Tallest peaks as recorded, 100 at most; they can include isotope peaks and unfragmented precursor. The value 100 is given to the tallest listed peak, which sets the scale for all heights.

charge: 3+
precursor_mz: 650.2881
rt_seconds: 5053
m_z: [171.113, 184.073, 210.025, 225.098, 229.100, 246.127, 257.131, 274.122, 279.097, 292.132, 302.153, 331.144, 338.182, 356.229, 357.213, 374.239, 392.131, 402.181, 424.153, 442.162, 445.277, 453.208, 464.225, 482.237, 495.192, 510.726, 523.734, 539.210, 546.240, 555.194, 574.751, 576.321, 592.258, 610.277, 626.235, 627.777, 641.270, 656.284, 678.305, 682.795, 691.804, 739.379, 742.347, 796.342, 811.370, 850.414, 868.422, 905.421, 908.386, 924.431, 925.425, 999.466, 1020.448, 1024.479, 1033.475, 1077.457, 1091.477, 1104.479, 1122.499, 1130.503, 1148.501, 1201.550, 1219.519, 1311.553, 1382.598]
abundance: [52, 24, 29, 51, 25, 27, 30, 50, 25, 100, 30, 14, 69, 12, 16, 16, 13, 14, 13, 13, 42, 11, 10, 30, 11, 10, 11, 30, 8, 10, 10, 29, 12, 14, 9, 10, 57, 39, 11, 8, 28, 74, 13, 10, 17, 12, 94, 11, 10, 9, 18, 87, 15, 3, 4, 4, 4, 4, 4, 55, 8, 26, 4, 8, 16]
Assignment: SHKEPYYDYAGAFQC(+57.02)L
Confidence: 99%
Modified residues: carbamidomethylation on C15
Formula: C89H121N21O27S
Precursor error: -1.9 ppm
Cleavages seen: 10 of 15
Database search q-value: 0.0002
Termini: one end was not made by the enzyme
Ion assignments: 292.132 = y2, 225.098 = b2, 482.237 = b4, 742.347 = b6, 905.421 = b7, 453.208 = b7(2+), 1020.448 = b8, 510.726 = b8(2+), 592.258 = b9(2+), 627.777 = b10(2+), 1311.553 = b11, 656.284 = b11(2+), 1382.598 = b12, 691.804 = b12(2+), 274.122 = y2-18, 402.181 = y3-18, 464.225 = b4-18, 682.795 = b12-18(2+), 442.162 = int. YYD, 539.210 = int. PYYD

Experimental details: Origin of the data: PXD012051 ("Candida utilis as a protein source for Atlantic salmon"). Organism: Salmo salar. Experimental condition: material: blood plasma. Digest: trypsin. The measurements were made on Q Exactive.